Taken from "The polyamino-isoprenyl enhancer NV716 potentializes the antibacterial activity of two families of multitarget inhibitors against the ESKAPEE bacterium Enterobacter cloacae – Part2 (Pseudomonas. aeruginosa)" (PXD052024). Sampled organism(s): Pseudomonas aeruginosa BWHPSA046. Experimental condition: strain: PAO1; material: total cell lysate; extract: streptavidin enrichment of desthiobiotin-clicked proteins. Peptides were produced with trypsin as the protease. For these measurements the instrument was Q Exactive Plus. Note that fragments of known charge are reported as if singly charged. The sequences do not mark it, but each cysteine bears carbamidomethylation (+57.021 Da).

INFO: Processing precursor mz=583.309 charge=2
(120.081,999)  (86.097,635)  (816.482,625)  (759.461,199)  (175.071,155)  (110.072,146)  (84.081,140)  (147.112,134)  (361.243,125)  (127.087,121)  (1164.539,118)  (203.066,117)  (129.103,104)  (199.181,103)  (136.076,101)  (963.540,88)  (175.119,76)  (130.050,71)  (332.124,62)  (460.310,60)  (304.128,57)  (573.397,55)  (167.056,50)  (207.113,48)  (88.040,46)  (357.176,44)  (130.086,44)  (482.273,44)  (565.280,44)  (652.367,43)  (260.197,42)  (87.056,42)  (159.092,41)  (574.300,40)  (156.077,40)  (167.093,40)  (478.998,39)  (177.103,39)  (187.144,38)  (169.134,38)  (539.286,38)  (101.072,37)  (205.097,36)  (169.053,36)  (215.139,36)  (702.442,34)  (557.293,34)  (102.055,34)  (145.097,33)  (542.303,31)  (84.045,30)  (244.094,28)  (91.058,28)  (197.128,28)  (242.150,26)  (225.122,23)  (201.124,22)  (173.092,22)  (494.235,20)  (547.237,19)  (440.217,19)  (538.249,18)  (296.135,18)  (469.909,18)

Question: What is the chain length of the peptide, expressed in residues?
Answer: It has 11 residues.

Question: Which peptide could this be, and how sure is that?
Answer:
* DSFGGEIVTIK - almost certain, 99%

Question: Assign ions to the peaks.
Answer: imm(E-H2O) (84.05); imm(K-NH3) (84.08); imm(L/I) (86.10); a1 (88.04); imm(E) (102.06); imm(F) (120.08); y1-H2O (129.10); y1-NH3 (130.09); y1 (147.11); a2 (175.07); int. FG-CO (177.10); int. TI-CO (187.14); int. TI-H2O (197.13); int. VT (201.12); b2 (203.07); int. FG (205.10); int. TI (215.14); int. GGE (244.09); y2 (260.20); b3-H2O (332.12); int. GGEI (357.18); y3 (361.24); y4 (460.31); y9^2 (482.27); y5 (573.40); parent-H2O^2 (574.30); y6 (702.44); y7 (759.46); y8 (816.48); y9 (963.54)

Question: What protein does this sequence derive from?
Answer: Putative 4-hydroxy-4-methyl-2-oxoglutarate aldolase (PA1772, Q9I2W7), residues 30 to 40.